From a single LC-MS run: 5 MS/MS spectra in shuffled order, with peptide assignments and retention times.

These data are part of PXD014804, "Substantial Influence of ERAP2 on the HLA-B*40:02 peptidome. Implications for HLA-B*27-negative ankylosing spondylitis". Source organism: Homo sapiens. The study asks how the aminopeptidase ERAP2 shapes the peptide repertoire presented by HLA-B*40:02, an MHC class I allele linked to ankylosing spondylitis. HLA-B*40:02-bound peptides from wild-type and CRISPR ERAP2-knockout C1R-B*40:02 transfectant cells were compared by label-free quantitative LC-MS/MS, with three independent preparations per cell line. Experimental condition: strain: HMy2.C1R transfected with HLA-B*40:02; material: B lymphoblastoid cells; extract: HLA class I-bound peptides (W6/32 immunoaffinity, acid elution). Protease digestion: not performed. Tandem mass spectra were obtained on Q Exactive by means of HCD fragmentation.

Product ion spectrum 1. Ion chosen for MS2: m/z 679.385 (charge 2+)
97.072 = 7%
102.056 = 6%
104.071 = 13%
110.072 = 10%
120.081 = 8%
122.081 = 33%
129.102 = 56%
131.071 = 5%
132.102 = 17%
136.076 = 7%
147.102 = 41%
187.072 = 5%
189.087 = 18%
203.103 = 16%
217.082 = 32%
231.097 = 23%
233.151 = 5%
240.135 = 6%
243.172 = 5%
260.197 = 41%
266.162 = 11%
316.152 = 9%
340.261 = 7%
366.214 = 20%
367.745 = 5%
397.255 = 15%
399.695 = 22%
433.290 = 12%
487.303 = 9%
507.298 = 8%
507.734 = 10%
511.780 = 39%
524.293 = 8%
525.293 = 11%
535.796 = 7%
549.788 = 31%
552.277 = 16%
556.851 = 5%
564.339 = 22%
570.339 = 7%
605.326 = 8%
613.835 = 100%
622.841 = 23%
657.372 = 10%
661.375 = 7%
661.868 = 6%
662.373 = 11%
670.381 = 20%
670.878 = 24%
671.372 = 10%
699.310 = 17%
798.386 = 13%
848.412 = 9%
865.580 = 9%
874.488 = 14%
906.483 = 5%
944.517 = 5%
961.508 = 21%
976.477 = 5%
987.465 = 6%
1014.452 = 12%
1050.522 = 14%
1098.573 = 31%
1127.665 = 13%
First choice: TEFDARKLHKL 0.99
Identified fragments:
97.072 = 7% <unknown>
102.056 = 6% <E immonium>
104.071 = 13% <unknown>
110.072 = 10% <H immonium>
120.081 = 8% <F immonium>
122.081 = 33% <unknown>
129.102 = 56% <unknown>
131.071 = 5% <unknown>
132.102 = 17% <y1>
136.076 = 7% <unknown>
147.102 = 41% <unknown>
187.072 = 5% <DA internal>
189.087 = 18% <unknown>
203.103 = 16% <a2>
217.082 = 32% <unknown>
231.097 = 23% <b2>
233.151 = 5% <unknown>
240.135 = 6% <unknown>
243.172 = 5% <y2-NH3>
260.197 = 41% <y2>
266.162 = 11% <HK internal>
316.152 = 9% <unknown>
340.261 = 7% <unknown>
366.214 = 20% <unknown>
367.745 = 5% <unknown>
397.255 = 15% <y3>
399.695 = 22% <unknown>
433.290 = 12% <y7²⁺>
487.303 = 9% <unknown>
507.298 = 8% <unknown>
507.734 = 10% <unknown>
511.780 = 39% <unknown>
524.293 = 8% <unknown>
525.293 = 11% <unknown>
535.796 = 7% <unknown>
549.788 = 31% <b9²⁺>
552.277 = 16% <unknown>
556.851 = 5% <unknown>
564.339 = 22% <y9²⁺>
570.339 = 7% <unknown>
605.326 = 8% <b10-NH3²⁺>
613.835 = 100% <b10²⁺>
622.841 = 23% <unknown>
657.372 = 10% <unknown>
661.375 = 7% <unknown>
661.868 = 6% <unknown>
662.373 = 11% <unknown>
670.381 = 20% <parent-H2O²⁺>
670.878 = 24% <parent-H2O²⁺+i>
671.372 = 10% <unknown>
699.310 = 17% <unknown>
798.386 = 13% <unknown>
848.412 = 9% <unknown>
865.580 = 9% <y7>
874.488 = 14% <unknown>
906.483 = 5% <unknown>
944.517 = 5% <unknown>
961.508 = 21% <b8>
976.477 = 5% <unknown>
987.465 = 6% <unknown>
1014.452 = 12% <unknown>
1050.522 = 14% <unknown>
1098.573 = 31% <b9>
1127.665 = 13% <y9>
Retention time: 44.5 min

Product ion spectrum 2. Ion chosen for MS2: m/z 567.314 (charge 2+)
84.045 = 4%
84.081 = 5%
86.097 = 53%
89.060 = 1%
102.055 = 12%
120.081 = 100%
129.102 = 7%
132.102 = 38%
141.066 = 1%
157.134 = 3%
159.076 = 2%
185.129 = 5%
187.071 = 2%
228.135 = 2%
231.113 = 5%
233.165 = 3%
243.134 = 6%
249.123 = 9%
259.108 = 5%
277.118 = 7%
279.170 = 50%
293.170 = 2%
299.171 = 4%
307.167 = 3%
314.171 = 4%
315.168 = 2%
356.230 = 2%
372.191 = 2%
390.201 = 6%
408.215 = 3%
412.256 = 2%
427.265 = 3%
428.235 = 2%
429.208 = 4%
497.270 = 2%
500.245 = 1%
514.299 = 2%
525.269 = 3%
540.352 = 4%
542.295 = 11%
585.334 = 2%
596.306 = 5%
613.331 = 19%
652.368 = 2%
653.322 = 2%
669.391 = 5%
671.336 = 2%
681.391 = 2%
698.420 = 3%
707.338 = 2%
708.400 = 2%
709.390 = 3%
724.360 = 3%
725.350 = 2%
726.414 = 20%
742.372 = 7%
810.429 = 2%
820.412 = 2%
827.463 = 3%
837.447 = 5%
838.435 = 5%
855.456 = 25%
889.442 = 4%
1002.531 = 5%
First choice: GEKNIAIEFL 0.99
Identified fragments:
84.045 = 4% <E-H2O immonium>
84.081 = 5% <K-NH3 immonium>
86.097 = 53% <L/I immonium>
89.060 = 1% <unknown>
102.055 = 12% <E immonium>
120.081 = 100% <F immonium>
129.102 = 7% <unknown>
132.102 = 38% <y1>
141.066 = 1% <unknown>
157.134 = 3% <IA-CO internal>
159.076 = 2% <a2>
185.129 = 5% <IA internal>
187.071 = 2% <b2>
228.135 = 2% <NI internal>
231.113 = 5% <unknown>
233.165 = 3% <unknown>
243.134 = 6% <IE internal>
249.123 = 9% <EF-CO internal>
259.108 = 5% <EF-H2O internal>
277.118 = 7% <EF internal>
279.170 = 50% <y2>
293.170 = 2% <unknown>
299.171 = 4% <NIA internal>
307.167 = 3% <b6²⁺>
314.171 = 4% <AIE internal>
315.168 = 2% <b3>
356.230 = 2% <KNI internal>
372.191 = 2% <unknown>
390.201 = 6% <y3-H2O>
408.215 = 3% <y3>
412.256 = 2% <NIAI internal>
427.265 = 3% <KNIA internal>
428.235 = 2% <b8²⁺>
429.208 = 4% <b4>
497.270 = 2% <unknown>
500.245 = 1% <unknown>
514.299 = 2% <a5>
525.269 = 3% <b5-NH3>
540.352 = 4% <unknown>
542.295 = 11% <b5>
585.334 = 2% <a6>
596.306 = 5% <b6-NH3>
613.331 = 19% <b6>
652.368 = 2% <unknown>
653.322 = 2% <unknown>
669.391 = 5% <unknown>
671.336 = 2% <unknown>
681.391 = 2% <unknown>
698.420 = 3% <a7>
707.338 = 2% <unknown>
708.400 = 2% <b7-H2O>
709.390 = 3% <b7-NH3>
724.360 = 3% <unknown>
725.350 = 2% <unknown>
726.414 = 20% <b7>
742.372 = 7% <unknown>
810.429 = 2% <unknown>
820.412 = 2% <unknown>
827.463 = 3% <a8>
837.447 = 5% <b8-H2O>
838.435 = 5% <b8-NH3>
855.456 = 25% <b8>
889.442 = 4% <unknown>
1002.531 = 5% <b9>
Retention time: 87.5 min

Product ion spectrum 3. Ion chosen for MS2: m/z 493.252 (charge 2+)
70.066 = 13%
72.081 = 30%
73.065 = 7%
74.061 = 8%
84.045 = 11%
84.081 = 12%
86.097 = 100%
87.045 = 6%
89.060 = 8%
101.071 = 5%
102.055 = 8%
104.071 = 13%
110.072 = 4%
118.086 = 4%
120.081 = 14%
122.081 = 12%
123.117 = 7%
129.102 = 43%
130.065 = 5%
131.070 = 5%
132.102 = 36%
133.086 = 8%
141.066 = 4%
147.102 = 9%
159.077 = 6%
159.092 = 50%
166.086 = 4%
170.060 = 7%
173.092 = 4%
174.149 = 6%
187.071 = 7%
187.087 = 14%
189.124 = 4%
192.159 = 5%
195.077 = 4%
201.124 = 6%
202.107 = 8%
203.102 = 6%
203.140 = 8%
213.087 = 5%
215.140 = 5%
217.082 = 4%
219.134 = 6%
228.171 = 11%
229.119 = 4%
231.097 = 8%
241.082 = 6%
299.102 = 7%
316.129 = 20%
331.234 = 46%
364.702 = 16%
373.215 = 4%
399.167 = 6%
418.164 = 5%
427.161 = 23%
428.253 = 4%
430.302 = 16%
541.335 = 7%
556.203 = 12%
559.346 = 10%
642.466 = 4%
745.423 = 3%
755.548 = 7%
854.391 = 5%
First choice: [-17.0265]-QEWEVKAL 0.99
Identified fragments:
70.066 = 13% <unknown>
72.081 = 30% <V immonium>
73.065 = 7% <unknown>
74.061 = 8% <unknown>
84.045 = 11% <a1>
84.081 = 12% <K-NH3 immonium>
86.097 = 100% <L/I immonium>
87.045 = 6% <unknown>
89.060 = 8% <unknown>
101.071 = 5% <Q immonium>
102.055 = 8% <E immonium>
104.071 = 13% <unknown>
110.072 = 4% <unknown>
118.086 = 4% <unknown>
120.081 = 14% <unknown>
122.081 = 12% <unknown>
123.117 = 7% <unknown>
129.102 = 43% <unknown>
130.065 = 5% <unknown>
131.070 = 5% <unknown>
132.102 = 36% <y1>
133.086 = 8% <unknown>
141.066 = 4% <unknown>
147.102 = 9% <unknown>
159.077 = 6% <unknown>
159.092 = 50% <W immonium>
166.086 = 4% <unknown>
170.060 = 7% <unknown>
173.092 = 4% <unknown>
174.149 = 6% <unknown>
187.071 = 7% <unknown>
187.087 = 14% <unknown>
189.124 = 4% <unknown>
192.159 = 5% <unknown>
195.077 = 4% <unknown>
201.124 = 6% <EV-CO internal>
202.107 = 8% <unknown>
203.102 = 6% <unknown>
203.140 = 8% <y2>
213.087 = 5% <a2>
215.140 = 5% <unknown>
217.082 = 4% <unknown>
219.134 = 6% <unknown>
228.171 = 11% <VK internal>
229.119 = 4% <EV internal>
231.097 = 8% <unknown>
241.082 = 6% <b2>
299.102 = 7% <unknown>
316.129 = 20% <EW internal>
331.234 = 46% <y3>
364.702 = 16% <y6-NH3²⁺>
373.215 = 4% <y6²⁺>
399.167 = 6% <a3>
418.164 = 5% <unknown>
427.161 = 23% <b3>
428.253 = 4% <EVKA internal>
430.302 = 16% <y4>
541.335 = 7% <y5-H2O>
556.203 = 12% <b4>
559.346 = 10% <y5>
642.466 = 4% <unknown>
745.423 = 3% <y6>
755.548 = 7% <unknown>
854.391 = 5% <unknown>
Retention time: 84.7 min

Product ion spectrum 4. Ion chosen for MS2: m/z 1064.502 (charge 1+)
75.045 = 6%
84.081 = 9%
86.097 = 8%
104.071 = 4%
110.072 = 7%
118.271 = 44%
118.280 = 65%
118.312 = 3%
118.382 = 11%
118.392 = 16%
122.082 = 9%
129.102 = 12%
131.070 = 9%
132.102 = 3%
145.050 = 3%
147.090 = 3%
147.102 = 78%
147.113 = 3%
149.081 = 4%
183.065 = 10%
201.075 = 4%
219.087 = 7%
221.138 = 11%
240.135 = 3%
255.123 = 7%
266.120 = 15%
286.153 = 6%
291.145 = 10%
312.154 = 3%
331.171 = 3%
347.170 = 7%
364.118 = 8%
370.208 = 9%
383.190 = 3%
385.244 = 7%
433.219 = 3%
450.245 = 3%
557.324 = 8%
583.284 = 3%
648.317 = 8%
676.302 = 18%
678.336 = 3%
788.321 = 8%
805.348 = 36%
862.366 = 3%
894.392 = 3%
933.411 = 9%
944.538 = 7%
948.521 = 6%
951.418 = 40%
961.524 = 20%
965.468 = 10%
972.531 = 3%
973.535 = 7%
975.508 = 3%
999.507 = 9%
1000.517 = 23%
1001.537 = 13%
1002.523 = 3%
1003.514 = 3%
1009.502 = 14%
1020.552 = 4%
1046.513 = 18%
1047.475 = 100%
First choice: REFNEEGAL 0.99
Identified fragments:
75.045 = 6% <unknown>
84.081 = 9% <unknown>
86.097 = 8% <L/I immonium>
104.071 = 4% <unknown>
110.072 = 7% <unknown>
118.271 = 44% <unknown>
118.280 = 65% <unknown>
118.312 = 3% <unknown>
118.382 = 11% <unknown>
118.392 = 16% <unknown>
122.082 = 9% <unknown>
129.102 = 12% <unknown>
131.070 = 9% <unknown>
132.102 = 3% <y1>
145.050 = 3% <unknown>
147.090 = 3% <unknown>
147.102 = 78% <unknown>
147.113 = 3% <unknown>
149.081 = 4% <unknown>
183.065 = 10% <unknown>
201.075 = 4% <unknown>
219.087 = 7% <unknown>
221.138 = 11% <unknown>
240.135 = 3% <unknown>
255.123 = 7% <unknown>
266.120 = 15% <unknown>
286.153 = 6% <b2>
291.145 = 10% <unknown>
312.154 = 3% <unknown>
331.171 = 3% <unknown>
347.170 = 7% <unknown>
364.118 = 8% <unknown>
370.208 = 9% <unknown>
383.190 = 3% <unknown>
385.244 = 7% <unknown>
433.219 = 3% <b3>
450.245 = 3% <unknown>
557.324 = 8% <unknown>
583.284 = 3% <unknown>
648.317 = 8% <unknown>
676.302 = 18% <b5>
678.336 = 3% <unknown>
788.321 = 8% <b6-NH3>
805.348 = 36% <b6>
862.366 = 3% <b7>
894.392 = 3% <unknown>
933.411 = 9% <b8>
944.538 = 7% <unknown>
948.521 = 6% <unknown>
951.418 = 40% <unknown>
961.524 = 20% <unknown>
965.468 = 10% <unknown>
972.531 = 3% <unknown>
973.535 = 7% <unknown>
975.508 = 3% <unknown>
999.507 = 9% <unknown>
1000.517 = 23% <unknown>
1001.537 = 13% <unknown>
1002.523 = 3% <unknown>
1003.514 = 3% <unknown>
1009.502 = 14% <unknown>
1020.552 = 4% <unknown>
1046.513 = 18% <unknown>
1047.475 = 100% <parent-NH3>
Retention time: 48.5 min

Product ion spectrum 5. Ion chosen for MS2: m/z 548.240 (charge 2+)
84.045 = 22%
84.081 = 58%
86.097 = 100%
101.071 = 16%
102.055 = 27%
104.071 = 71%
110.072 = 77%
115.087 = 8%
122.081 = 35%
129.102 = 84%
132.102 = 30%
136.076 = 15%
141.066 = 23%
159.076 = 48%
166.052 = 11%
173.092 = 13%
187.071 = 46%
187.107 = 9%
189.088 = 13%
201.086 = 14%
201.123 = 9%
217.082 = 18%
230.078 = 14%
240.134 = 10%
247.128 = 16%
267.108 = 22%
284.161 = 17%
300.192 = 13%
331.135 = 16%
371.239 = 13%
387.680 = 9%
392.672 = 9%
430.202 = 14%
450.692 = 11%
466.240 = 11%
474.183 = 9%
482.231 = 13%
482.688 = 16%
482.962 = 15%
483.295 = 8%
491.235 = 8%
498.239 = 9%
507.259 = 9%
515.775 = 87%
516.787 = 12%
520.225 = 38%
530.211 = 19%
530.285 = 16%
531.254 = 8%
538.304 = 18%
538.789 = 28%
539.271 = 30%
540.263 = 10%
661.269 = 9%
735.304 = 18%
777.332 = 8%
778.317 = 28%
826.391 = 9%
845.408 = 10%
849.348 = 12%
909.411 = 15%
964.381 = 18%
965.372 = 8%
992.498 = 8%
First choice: GESRTGM[+15.9949]NDL 0.99
Identified fragments:
84.045 = 22% <E-H2O immonium>
84.081 = 58% <unknown>
86.097 = 100% <L/I immonium>
101.071 = 16% <unknown>
102.055 = 27% <E immonium>
104.071 = 71% <unknown>
110.072 = 77% <unknown>
115.087 = 8% <unknown>
122.081 = 35% <unknown>
129.102 = 84% <unknown>
132.102 = 30% <y1>
136.076 = 15% <unknown>
141.066 = 23% <unknown>
159.076 = 48% <a2>
166.052 = 11% <unknown>
173.092 = 13% <unknown>
187.071 = 46% <b2>
187.107 = 9% <unknown>
189.088 = 13% <unknown>
201.086 = 14% <unknown>
201.123 = 9% <unknown>
217.082 = 18% <unknown>
230.078 = 14% <unknown>
240.134 = 10% <unknown>
247.128 = 16% <y2>
267.108 = 22% <unknown>
284.161 = 17% <unknown>
300.192 = 13% <unknown>
331.135 = 16% <unknown>
371.239 = 13% <unknown>
387.680 = 9% <unknown>
392.672 = 9% <unknown>
430.202 = 14% <b4>
450.692 = 11% <unknown>
466.240 = 11% <unknown>
474.183 = 9% <b9-NH3²⁺>
482.231 = 13% <unknown>
482.688 = 16% <b9²⁺>
482.962 = 15% <unknown>
483.295 = 8% <unknown>
491.235 = 8% <unknown>
498.239 = 9% <unknown>
507.259 = 9% <unknown>
515.775 = 87% <unknown>
516.787 = 12% <unknown>
520.225 = 38% <unknown>
530.211 = 19% <unknown>
530.285 = 16% <unknown>
531.254 = 8% <b5>
538.304 = 18% <unknown>
538.789 = 28% <unknown>
539.271 = 30% <unknown>
540.263 = 10% <unknown>
661.269 = 9% <unknown>
735.304 = 18% <b7>
777.332 = 8% <unknown>
778.317 = 28% <unknown>
826.391 = 9% <unknown>
845.408 = 10% <y8-CH4SO>
849.348 = 12% <b8>
909.411 = 15% <y8>
964.381 = 18% <b9>
965.372 = 8% <unknown>
992.498 = 8% <unknown>
Retention time: 24.9 min